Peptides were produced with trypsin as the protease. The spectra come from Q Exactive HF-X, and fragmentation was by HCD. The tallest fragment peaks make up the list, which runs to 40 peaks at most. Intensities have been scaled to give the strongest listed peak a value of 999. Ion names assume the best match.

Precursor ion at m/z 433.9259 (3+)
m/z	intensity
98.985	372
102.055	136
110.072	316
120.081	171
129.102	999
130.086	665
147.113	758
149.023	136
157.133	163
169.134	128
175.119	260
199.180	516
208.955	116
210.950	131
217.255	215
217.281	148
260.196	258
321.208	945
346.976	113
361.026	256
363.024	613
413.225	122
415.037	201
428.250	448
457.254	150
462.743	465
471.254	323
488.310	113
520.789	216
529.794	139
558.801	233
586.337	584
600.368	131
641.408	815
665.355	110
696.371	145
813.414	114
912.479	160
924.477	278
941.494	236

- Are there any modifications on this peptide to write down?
  No reportable modification.

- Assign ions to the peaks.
  y1 +K at 147.113, y2 +L at 260.196, y4 +EV at 488.310, y9 2+ at 529.794, y10 2+ +I at 586.337, b8 at 941.494, b8 2+ at 471.254, b9 2+ +V at 520.789, y1-H2O at 129.102, y1-NH3 at 130.086, b6-NH3 at 696.371, b8-NH3 at 924.477, b8-NH3 2+ at 462.743, precursor-NH3 3+ at 428.250, Imm-E at 102.055

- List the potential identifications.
  KIREGEVEVLK, probability 0.99

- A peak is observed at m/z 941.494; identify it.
  m/z 941.494 is due to b8, that is, the first 8 residues (KIREGEVE), charge 1+.

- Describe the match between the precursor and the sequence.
  m/z (calc) = 433.9259; error = +0.1 ppm.